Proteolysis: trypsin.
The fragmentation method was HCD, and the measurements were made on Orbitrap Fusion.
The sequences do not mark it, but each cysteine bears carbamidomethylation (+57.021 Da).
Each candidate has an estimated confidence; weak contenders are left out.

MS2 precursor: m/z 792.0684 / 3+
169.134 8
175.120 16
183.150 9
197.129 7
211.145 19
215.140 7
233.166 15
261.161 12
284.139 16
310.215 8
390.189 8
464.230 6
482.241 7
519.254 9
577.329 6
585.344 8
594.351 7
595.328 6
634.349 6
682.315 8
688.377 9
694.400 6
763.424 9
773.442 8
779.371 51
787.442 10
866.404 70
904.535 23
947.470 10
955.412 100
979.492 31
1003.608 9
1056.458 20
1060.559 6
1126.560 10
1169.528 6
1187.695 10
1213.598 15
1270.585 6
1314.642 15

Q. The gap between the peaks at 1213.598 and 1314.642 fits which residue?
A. For a gap of 101.044, the match is threonine (T), with residue mass 101.048.

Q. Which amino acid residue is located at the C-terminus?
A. It is arginine (R).

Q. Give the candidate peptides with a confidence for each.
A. LFADAGLVCITSFISPYTQDR
How sure: confident
Other possibilities: none

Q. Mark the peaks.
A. y1 +R (175.120), y4 +TQD (519.254), y5 +Y (682.315), y6 +P (779.371), y6++ (390.189), y7 +S (866.404), y8 +I (979.492), y9 +F (1126.560), y10 +S (1213.598), y11 +T (1314.642), b2 +LF (261.161), b7 (688.377), b8 +V (787.442), b9 +C (947.470), b10 +I (1060.559), a2 (233.166), int. IT-H2O (197.129), int. IT (215.140)

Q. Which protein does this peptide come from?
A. Bifunctional 3'-phosphoadenosine 5'-phosphosulfate synthase 1 (PAPSS1, O43252), residues 119 to 139.